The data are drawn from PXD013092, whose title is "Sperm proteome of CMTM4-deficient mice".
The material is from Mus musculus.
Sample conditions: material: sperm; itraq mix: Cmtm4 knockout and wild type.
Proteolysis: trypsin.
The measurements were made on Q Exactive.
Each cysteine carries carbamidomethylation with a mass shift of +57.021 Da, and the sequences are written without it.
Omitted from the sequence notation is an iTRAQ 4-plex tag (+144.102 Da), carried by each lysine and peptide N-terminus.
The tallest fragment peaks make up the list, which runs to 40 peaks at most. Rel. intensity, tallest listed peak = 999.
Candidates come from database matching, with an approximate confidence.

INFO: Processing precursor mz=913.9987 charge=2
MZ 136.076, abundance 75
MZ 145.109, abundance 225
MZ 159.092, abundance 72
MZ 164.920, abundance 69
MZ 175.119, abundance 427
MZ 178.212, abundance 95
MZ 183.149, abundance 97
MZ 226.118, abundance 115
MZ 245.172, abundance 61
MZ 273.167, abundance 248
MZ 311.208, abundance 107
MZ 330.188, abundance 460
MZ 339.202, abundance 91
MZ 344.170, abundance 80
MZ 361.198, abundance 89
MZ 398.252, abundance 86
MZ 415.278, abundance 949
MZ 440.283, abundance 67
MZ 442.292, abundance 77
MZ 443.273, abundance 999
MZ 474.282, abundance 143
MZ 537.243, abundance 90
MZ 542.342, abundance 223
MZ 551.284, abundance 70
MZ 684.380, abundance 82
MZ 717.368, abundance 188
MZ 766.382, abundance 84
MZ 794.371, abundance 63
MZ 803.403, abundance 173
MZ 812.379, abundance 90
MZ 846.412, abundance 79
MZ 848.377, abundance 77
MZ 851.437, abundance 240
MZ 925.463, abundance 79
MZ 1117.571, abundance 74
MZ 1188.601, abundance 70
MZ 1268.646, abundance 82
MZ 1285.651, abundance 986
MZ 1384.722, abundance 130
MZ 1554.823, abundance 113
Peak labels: 175.119 [y1 +R], 361.198 [y2 +W], 474.282 [y3 +L], 717.368 [y5 +NE], 846.412 [y6 +E], 1117.571 [y9 +GLT], 1188.601 [y10 +A], 1285.651 [y11 +P], 1384.722 [y12 +V], 1554.823 [y14 +GI], 273.167 [b1 +Q], 330.188 [b2 +G], 443.273 [b3 +I], 542.342 [b4 +V], 344.170 [y2-NH3], 245.172 [a1], 415.278 [a3], 226.118 [PAG internal], 339.202 [PAGL internal], 159.092 [imm W], 145.109 [cleaved tag]
Putative peptide: QGIVPAGLTENELWR (99%)
Chemical formula: C79[13C]3H131N22[15N]O24
Monoisotopic mass: 1825.9808 Da
Mass error: +1.1 ppm
Backbone bonds with an ion: 11 of 14
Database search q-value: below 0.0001
Source protein: Sideroflexin-1 (Sfxn1, Q99JR1)
Location: 56-70
Species: Mus musculus
Neutral mass: 1825.983 Da
Order taken from the database: G7-T9, N11-E12